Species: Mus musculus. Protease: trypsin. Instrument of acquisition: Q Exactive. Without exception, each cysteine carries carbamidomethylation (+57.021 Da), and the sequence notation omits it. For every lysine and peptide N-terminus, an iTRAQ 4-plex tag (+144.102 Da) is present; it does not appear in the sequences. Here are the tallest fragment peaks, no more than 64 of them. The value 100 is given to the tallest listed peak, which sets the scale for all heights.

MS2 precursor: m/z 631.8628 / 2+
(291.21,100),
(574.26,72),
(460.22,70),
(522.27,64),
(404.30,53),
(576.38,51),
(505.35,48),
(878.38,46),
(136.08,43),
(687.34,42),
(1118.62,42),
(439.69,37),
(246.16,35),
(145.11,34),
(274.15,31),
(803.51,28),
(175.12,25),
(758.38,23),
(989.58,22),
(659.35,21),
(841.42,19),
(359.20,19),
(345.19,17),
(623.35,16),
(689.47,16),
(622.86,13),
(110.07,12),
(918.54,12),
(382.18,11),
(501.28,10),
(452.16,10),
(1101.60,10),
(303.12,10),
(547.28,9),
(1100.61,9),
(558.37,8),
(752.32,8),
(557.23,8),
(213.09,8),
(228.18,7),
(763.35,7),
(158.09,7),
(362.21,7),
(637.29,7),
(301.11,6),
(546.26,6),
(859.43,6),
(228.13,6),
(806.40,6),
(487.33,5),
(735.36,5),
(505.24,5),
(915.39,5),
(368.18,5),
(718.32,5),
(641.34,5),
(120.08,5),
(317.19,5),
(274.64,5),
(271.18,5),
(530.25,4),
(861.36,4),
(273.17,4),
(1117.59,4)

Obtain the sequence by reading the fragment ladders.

A neutral mass of 1261.711 Da follows from the precursor at m/z 631.8628 with charge 2+.

Reading the y ions from the C-terminus, with water plus a proton (19.018) as the start:
y1 291.21: +272.19 = K(+144.10)
y2 404.30: +113.09 = L/I
y3 505.35: +101.05 = T
y4 576.38: +71.03 = A
y5 689.47: +113.09 = L/I
y6 803.51: +114.04 = N
y7 918.54: +115.03 = D
y8 989.58: +71.04 = A
Last y ion to MH+: 273.14 = E with the terminal +144.10

The b ladder begins at 1.007 (a proton) and is read from the N-terminus:
b1 274.15: +273.14 = E with the terminal +144.10
b2 345.19: +71.04 = A
b3 460.22: +115.03 = D
b4 574.26: +114.04 = N
b5 687.34: +113.08 = L/I
b6 758.38: +71.04 = A
b7 859.43: +101.05 = T
From the final b ion to the full peptide (MH+, water subtracted): 385.28 = a gap consistent with K(+144.10) + L/I

The matching peptide is EADNLATLK; 1261.712 Da is its calculated mass. Telling L from I takes more than these masses.

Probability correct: 0.99
Fragment matches: intact tag at 145.11; NL internal at 228.13; a(1) at 246.16; b(1) at 274.15; y(1) at 291.21; ADN internal at 301.11; a(2) at 317.19; b(2) at 345.19; y(2) at 404.30; b(3) at 460.22; y(3)-H2O at 487.33; y(3) at 505.35; a(4) at 546.26; b(4)-NH3 at 557.23; y(4)-H2O at 558.37; b(4) at 574.26; y(4) at 576.38; prec-H2O++ at 622.86; prec-NH3++ at 623.35; a(5) at 659.35; b(5) at 687.34; y(5) at 689.47; b(6) at 758.38; y(6) at 803.51; b(7)-H2O at 841.42; b(7) at 859.43; y(7) at 918.54; y(8) at 989.58